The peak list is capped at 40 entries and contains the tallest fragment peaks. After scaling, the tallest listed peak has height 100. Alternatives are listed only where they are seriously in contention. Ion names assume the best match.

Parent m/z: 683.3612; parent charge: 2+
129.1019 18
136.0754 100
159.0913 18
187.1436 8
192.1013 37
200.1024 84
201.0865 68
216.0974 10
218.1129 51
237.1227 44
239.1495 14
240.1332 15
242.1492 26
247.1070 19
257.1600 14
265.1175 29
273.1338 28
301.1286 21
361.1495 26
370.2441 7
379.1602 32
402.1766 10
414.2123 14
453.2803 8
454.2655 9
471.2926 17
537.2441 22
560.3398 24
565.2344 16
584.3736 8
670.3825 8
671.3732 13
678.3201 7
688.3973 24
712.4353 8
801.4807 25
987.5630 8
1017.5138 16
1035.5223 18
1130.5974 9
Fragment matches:
y2 +QA 218.1129
y5 +KTI 560.3398
y6 +Q 688.3973
y7 +I 801.4807
y8 +W 987.5630
b2 +YT 265.1175
b3 +N 379.1602
b4 +W 565.2344
b5 +I 678.3201
b8 +QKT 1035.5223
y2-H2O 200.1024
y2-NH3 201.0865
y6-H2O 670.3825
y6-NH3 671.3732
b2-H2O 247.1070
b3-H2O 361.1495
b8-H2O 1017.5138
b9-H2O 1130.5974
a2 237.1227
a4 537.2441
internal-TN 216.0974
internal-IQ 242.1492
internal-QK 257.1600
internal-NW-CO 273.1338
internal-NW 301.1286
internal-IQK 370.2441
internal-TNW 402.1766
internal-NWI 414.2123
internal-IQKT 471.2926
Y immonium 136.0754
W immonium 159.0913
Proposed peptide: YTNWIQKTIQA
Estimated confidence: 0.99
Could also be: nothing close
Modifications: none
Formula: C63H96N16O18
Error: -0.7 ppm
Cleavages seen: 7 of 10
Neutral mass: 1364.708 Da
Stretches of unproven order: Y1-T2, K7-T8, Q10-A11

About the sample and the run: The specimen is from Homo sapiens. Peptide fragmentation: HCD.